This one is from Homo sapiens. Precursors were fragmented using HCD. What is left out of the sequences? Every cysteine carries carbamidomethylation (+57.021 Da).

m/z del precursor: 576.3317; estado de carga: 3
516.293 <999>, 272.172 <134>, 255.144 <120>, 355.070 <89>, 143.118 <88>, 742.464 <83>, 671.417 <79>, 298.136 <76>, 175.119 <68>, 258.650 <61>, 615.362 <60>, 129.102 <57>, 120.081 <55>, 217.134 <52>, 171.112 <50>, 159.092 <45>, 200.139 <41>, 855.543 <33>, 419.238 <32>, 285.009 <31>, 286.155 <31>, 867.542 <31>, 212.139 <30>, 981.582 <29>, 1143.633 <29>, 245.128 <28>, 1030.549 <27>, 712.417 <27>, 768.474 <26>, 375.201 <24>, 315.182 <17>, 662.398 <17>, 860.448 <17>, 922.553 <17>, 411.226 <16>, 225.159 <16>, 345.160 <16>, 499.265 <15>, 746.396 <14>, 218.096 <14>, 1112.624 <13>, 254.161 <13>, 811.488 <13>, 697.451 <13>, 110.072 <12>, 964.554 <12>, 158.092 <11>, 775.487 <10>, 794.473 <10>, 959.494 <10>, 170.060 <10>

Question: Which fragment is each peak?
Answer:
- 175.119: y1 +R
- 272.172: y2 +P
- 419.238: y3 +F
- 516.293: y4 +P
- 258.650: y4(2+)
- 615.362: y5 +V
- 746.396: y6 +M
- 860.448: y7 +N
- 1030.549: y9 +AV
- 1143.633: y10 +L
- 768.474: b7
- 867.542: b8 +V
- 981.582: b9 +N
- 1112.624: b10 +M
- 158.092: y1-17
- 254.161: y2-18
- 255.144: y2-17
- 499.265: y4-17
- 964.554: b9-17
- 143.118: int AV-28
- 171.112: int AV
- 217.134: int PF-28
- 245.128: int PF
- 345.160: int VNM
- 120.081: imm F

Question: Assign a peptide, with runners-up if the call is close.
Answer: ADLRKLAVNMVPFPR (confidence 0.99)

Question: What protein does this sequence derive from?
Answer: Tubulin beta-3 chain (TUBB3, Q13509), residues 248 to 262 (not unique: other genes encoding it, 9).

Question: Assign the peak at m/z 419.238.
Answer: You are looking at y3 at m/z 419.238, which corresponds to the last 3 residues (FPR), charge 1+.

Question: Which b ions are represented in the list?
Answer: b7, b8, b9 and b10.

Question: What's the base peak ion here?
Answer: The peak at m/z 516.293 belongs to y4, i.e. the last 4 residues (PFPR), charge 1+.